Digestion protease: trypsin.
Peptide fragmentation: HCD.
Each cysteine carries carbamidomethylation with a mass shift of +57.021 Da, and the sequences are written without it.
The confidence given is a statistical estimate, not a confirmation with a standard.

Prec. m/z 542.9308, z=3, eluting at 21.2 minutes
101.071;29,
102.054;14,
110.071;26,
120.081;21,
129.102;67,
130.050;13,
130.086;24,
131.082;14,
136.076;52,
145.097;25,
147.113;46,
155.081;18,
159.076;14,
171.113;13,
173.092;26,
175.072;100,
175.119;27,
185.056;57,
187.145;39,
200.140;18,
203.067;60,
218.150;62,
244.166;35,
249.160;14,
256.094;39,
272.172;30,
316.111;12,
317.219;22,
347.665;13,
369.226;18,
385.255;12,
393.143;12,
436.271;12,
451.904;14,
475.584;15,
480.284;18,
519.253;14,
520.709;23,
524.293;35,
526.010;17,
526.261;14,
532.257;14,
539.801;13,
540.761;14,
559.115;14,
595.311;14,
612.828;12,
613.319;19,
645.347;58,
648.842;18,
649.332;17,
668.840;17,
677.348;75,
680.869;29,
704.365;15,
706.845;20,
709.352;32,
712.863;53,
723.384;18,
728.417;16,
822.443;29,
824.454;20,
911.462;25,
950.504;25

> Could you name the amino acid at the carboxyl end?
That is lysine (K).

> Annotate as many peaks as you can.
147.113 y1, 218.150 y2, 317.219 y3, 480.284 y4, 595.311 y5, 709.352 y6, 822.443 y7, 950.504 y8, 539.801 y9(2+), 613.319 y10(2+), 648.842 y11(2+), 677.348 y12(2+), 451.904 y12(3+), 712.863 y13(2+), 203.067 b2, 129.102 y1-H2O, 130.086 y1-NH3, 200.140 y2-H2O, 645.347 y12-CH4SO(2+), 668.840 y12-NH3(2+), 680.869 y13-CH4SO(2+), 185.056 b2-H2O, 256.094 b3-H2O, 175.072 a2, 131.082 int. SA-CO, 159.076 int. SA, 171.113 int. VA, 393.143 int. NDY, 101.071 imm Q, 136.076 imm Y

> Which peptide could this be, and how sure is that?
DSAGAM[Oxidation]KQINDYVAK
Probability correct: 99%
Next best: none found